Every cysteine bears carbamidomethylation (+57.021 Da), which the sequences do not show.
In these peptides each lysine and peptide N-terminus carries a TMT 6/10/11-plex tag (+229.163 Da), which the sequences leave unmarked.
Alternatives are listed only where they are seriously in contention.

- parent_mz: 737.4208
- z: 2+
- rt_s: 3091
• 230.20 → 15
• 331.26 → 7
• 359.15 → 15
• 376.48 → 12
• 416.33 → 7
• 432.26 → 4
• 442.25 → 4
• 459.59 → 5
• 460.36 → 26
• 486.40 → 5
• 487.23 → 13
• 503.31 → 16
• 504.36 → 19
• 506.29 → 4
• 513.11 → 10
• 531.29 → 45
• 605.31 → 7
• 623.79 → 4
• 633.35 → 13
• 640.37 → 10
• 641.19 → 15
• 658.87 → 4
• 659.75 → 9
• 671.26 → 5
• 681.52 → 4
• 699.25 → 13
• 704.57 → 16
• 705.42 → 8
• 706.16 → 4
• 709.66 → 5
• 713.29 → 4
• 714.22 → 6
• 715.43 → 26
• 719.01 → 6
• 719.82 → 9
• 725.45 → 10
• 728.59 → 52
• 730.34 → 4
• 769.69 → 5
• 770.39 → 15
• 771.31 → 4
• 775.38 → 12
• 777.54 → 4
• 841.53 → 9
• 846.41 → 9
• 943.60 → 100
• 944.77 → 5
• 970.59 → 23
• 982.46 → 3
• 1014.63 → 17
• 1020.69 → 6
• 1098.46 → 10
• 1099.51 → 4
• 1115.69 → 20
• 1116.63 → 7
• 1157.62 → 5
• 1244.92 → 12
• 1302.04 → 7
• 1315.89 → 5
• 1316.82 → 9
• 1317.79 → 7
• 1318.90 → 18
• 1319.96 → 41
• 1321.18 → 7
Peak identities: 376.48 (y1) | 504.36 (y2) | 633.35 (y3) | 704.57 (y4) | 775.38 (y5) | 846.41 (y6) | 943.60 (y7) | 1014.63 (y8) | 1115.69 (y9) | 359.15 (b1) | 460.36 (b2) | 531.29 (b3) | 699.25 (b5) | 770.39 (b6) | 841.53 (b7) | 970.59 (b8) | 1098.46 (b9) | 486.40 (y2-H2O) | 487.23 (y2-NH3) | 442.25 (b2-H2O) | 681.52 (b5-H2O) | 331.26 (a1) | 432.26 (a2) | 503.31 (a3) | 728.59 (p-H2O++) | 705.42 (y4 isotope) | 771.31 (b6 isotope) | 944.77 (y7 isotope) | 1099.51 (b9 isotope) | 1116.63 (y9 isotope)
ID: ETAPAAAEQK
Assignment confidence: confident
Calculated monoisotopic mass: 1472.8241 Da; Precursor mass error: +2.0 ppm; Intensity explained: 63%; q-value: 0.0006; From protein: Glycine-rich RNA binding protein (PAPYR_9071, A0ABQ8U990); Organism: Paratrimastix pyriformis; Cleavage: one end was not made by the enzyme; Residues whose order the peaks leave open: none

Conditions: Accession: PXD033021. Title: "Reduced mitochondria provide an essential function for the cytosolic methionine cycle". The biological source of the sample is Paratrimastix pyriformis. Sample details: material: cells; tmt channels: differential centrifugation subcellular fractions (LOPIT). Proteins were digested with trypsin. Precursors were fragmented using CID; instrument: Orbitrap Fusion. Low-resolution MS/MS; allow 0.5 m/z on fragment masses.